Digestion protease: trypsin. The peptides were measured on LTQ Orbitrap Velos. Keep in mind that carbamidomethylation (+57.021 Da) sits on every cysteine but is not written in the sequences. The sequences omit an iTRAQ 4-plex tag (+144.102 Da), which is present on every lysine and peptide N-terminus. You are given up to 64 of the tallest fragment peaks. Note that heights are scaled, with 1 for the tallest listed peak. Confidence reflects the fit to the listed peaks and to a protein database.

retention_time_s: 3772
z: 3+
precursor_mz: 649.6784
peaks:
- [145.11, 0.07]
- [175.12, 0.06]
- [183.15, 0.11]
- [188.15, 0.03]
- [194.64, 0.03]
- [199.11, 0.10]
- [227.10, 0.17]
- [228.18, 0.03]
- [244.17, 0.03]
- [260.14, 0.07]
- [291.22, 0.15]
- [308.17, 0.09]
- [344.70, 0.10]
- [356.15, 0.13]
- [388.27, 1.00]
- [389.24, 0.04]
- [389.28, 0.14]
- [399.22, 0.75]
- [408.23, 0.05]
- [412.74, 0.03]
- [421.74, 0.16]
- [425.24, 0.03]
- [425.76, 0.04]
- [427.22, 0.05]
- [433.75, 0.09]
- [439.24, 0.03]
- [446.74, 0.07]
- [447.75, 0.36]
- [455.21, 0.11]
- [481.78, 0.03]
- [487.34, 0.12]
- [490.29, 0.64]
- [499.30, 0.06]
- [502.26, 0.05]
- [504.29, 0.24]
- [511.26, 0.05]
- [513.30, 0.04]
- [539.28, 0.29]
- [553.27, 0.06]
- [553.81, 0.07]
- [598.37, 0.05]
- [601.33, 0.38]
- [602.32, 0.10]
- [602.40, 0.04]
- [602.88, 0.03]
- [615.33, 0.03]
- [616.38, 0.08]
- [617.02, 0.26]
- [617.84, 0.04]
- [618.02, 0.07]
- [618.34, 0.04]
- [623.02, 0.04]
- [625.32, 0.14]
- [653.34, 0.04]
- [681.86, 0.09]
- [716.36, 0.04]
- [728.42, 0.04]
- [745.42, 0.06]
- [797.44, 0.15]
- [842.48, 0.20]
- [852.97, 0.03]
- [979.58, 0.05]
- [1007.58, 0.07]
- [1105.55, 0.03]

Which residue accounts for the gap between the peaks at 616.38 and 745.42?
The gap is 129.04, which matches glutamate (E), residue mass 129.04.

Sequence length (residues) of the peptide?
The peptide is 14 residues long.

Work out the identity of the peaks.
y1 291.22, y2 388.27, y2^2 194.64, y3 487.34, y4 616.38, y5 745.42, y6 842.48, y6^2 421.74, b1 260.14, b4 615.33, b4^2 308.17, b5 728.42, b8 1105.55, b8^2 553.27, y4-H2O 598.37, y6-H2O^2 412.74, b6-H3PO4 797.44, b6-H3PO4^2 399.22, b7-H3PO4^2 447.75, b8-H3PO4 1007.58, b8-H3PO4^2 504.29, b11-H3PO4^2 681.86, p-H3PO4^3 617.02, internal PE-CO 199.11, internal PE 227.10, internal PEE 356.15, internal PEEV 455.21, tag ion 145.11, y2 M+1 389.28

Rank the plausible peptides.
DAQRLS(+79.97)PIPEEVPK - 99%

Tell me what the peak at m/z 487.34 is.
The peak at m/z 487.34 is y3: the last 3 residues (VPK), charge 1+.